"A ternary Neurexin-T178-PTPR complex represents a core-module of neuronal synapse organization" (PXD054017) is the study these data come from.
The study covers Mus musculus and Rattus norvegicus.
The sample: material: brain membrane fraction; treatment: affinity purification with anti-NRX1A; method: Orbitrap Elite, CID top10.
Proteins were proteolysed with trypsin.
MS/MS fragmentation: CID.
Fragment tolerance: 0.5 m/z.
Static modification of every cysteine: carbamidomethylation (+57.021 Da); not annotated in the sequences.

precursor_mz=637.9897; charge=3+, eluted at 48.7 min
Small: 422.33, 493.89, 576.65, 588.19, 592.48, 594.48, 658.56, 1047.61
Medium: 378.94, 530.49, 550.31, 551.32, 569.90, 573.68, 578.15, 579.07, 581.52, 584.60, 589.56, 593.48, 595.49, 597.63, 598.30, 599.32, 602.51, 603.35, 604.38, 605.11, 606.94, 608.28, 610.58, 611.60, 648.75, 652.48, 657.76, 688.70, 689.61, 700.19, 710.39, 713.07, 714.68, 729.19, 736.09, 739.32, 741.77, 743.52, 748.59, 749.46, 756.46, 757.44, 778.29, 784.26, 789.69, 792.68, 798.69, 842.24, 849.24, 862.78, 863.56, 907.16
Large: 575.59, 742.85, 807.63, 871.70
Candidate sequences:
  VAQEGLEEKGDPEELLR (99%)
Precursor mass error: -5.9 ppm
Matched intensity: 42%
Backbone bonds with an ion: 9 of 16
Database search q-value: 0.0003
Source protein: Nesprin-1 (Syne1, Q6ZWR6)
Taxon: Mus musculus
Neutral mass: 1910.947 Da
Order not shown by the fragments: E8-D11, P12-E13, E14-R17
Identified fragments: 378.94 = y6(2+), 530.49 = y4, 579.07 = b11(2+), 581.52 = y15(3+), 593.48 = y10(2+), 598.30 = b6, 657.76 = y11(2+), 710.39 = b7-NH3, 714.68 = y12(2+), 742.85 = y13(2+), 756.46 = y6, 757.44 = y6 iso1, 807.63 = y14(2+), 871.70 = y15(2+) or y7, 907.16 = y16(2+)